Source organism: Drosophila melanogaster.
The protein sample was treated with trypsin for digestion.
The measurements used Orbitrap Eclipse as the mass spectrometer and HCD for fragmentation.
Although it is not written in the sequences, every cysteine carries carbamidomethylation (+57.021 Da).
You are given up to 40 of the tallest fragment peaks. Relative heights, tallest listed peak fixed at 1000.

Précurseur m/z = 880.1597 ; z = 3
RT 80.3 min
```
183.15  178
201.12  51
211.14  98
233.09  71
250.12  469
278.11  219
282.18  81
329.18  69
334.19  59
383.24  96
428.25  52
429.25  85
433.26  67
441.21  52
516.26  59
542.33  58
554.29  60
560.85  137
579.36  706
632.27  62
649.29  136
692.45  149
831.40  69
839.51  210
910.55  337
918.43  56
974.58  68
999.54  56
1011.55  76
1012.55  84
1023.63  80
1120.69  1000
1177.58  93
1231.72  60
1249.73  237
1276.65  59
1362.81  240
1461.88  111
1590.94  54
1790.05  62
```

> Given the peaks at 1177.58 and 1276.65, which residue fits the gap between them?
Subtraction gives 99.07, which matches the residue mass of valine (V) (99.07).

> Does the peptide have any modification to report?
No, none.

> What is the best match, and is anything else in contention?
NYSGNISISLQVLEPIAFIPVHVK
Estimated probability: 0.99

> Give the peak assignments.
1120.69 y10, 579.36 y5, 250.12 a2, 910.55 y8, 1362.81 y12, 1249.73 y11, 278.11 b2, 839.51 y7, 183.15 internal PI-CO, 692.45 y6, 560.85 y10++, 649.29 b6, 1461.88 y13, 211.14 internal PI, 383.24 y3, 1177.58 b11, 429.25 internal PIAF, 282.18 internal PIA, 1023.63 y9, 329.18 internal SLQ, 831.40 b8-H2O, 433.26 internal PVHV, 632.27 b6-NH3, 1790.05 y16, 1231.72 y11-H2O, 334.19 internal PVH, 1276.65 b12, 542.33 internal PIAFI, 918.43 b9-H2O, 428.25 internal NISI, 201.12 internal IS

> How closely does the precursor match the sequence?
The calculated m/z is 880.1583, so the error is +1.6 ppm.

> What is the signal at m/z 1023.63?
The annotation at m/z 1023.63 is y9, which stands for the last 9 residues (IAFIPVHVK), charge 1+.